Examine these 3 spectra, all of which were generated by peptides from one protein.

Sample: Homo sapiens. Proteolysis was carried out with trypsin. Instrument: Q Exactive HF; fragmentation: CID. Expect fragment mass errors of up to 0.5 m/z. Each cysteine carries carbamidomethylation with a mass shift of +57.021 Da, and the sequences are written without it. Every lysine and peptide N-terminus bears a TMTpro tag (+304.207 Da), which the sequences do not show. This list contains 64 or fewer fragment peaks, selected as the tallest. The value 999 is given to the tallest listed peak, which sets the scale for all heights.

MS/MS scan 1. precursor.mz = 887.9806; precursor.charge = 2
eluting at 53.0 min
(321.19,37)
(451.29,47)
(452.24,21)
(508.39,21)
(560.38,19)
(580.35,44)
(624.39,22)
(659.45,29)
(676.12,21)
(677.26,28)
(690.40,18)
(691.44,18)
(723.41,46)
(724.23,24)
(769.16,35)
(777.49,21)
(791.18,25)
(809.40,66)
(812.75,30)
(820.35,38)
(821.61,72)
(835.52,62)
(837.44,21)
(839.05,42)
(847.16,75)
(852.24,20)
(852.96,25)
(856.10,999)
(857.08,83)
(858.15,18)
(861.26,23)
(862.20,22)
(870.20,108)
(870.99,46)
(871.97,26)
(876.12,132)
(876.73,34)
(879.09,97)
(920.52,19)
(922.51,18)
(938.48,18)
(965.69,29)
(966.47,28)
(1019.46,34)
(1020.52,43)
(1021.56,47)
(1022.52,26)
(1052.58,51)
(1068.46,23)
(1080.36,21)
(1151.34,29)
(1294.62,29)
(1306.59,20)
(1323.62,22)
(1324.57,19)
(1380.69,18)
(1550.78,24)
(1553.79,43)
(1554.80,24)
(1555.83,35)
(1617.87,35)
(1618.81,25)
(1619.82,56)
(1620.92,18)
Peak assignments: {"y1": 451.29, "b1": 452.24, "y2": 580.35, "b3": 624.39, "y3-18": 690.40, "b4": 723.41, "b4 isotope": 724.23, "b5-17": 820.35, "b5": 837.44, "precursor-18^2": 879.09, "y5-18": 920.52, "b6": 966.47, "y6": 1052.58, "y9": 1323.62}
Best candidate: M[Oxidation]TAVNETQEK
Confidence in the match: almost certain, 99%

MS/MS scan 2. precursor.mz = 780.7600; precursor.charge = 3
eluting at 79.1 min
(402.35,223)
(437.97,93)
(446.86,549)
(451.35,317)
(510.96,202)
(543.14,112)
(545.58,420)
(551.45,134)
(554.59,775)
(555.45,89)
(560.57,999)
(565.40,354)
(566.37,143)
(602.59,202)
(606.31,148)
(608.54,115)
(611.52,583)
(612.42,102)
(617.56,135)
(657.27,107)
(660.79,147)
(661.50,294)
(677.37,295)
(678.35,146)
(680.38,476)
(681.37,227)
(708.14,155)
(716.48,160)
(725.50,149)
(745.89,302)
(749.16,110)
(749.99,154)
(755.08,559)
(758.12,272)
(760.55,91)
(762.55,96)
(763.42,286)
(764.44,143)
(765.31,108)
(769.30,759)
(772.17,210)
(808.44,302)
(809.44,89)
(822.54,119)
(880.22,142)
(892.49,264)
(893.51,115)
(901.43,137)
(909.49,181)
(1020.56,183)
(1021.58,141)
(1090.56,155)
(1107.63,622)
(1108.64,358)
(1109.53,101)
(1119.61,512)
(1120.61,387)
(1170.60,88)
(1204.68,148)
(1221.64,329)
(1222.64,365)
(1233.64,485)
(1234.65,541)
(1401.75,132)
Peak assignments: {"y1": 451.35, "b8^2": 510.96, "b9-18^2": 551.45, "b9^2": 560.57, "y2": 565.40, "y2 isotope": 566.37, "b3": 606.31, "b10-18^2": 608.54, "y8^2": 611.52, "b10^2": 617.56, "y9^2": 660.79, "b4": 677.37, "b4 isotope": 678.35, "y3": 680.38, "y3 isotope": 681.37, "b13-18^2": 758.12, "y11^2": 760.55, "y4": 808.44, "y4 isotope": 809.44, "b7": 892.49, "b7 isotope": 893.51, "y5": 909.49, "b8": 1020.56, "b8 isotope": 1021.58, "y7-17": 1090.56, "y7": 1107.63, "y7 isotope": 1108.64, "b9": 1119.61, "b9 isotope": 1120.61, "y8": 1221.64, "b10": 1233.64}
Best candidate: TSLASGAQVNPTTQDNK
Confidence in the match: almost certain, 99%

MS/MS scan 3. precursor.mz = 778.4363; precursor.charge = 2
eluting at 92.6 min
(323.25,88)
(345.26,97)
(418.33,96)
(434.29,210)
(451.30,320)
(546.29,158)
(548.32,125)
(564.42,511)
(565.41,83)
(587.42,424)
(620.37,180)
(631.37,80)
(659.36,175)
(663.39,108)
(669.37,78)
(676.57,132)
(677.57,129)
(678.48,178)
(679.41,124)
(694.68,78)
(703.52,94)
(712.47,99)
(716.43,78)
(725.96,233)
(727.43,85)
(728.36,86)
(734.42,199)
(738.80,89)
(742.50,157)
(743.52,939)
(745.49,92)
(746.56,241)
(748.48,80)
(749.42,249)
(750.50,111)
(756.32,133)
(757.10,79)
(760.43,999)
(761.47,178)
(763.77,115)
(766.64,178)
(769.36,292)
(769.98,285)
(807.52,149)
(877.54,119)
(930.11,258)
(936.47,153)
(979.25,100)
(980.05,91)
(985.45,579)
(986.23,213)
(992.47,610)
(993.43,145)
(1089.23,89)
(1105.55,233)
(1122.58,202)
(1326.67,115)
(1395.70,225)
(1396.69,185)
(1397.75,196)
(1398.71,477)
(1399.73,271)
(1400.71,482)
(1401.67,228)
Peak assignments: {"b1": 434.29, "y1": 451.30, "y2": 564.42, "y2 isotope": 565.41, "b2": 620.37, "y3": 679.41, "b3": 749.42, "b3 isotope": 750.50, "precursor-18^2": 769.36, "y4": 807.52, "b4": 877.54, "y5": 936.47, "b5": 992.47, "b5 isotope": 993.43, "b6": 1105.55, "y6": 1122.58}
Best candidate: EWEQDLK
Confidence in the match: almost certain, 99%

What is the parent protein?
Centromere-associated protein E (CENPE, Q02224).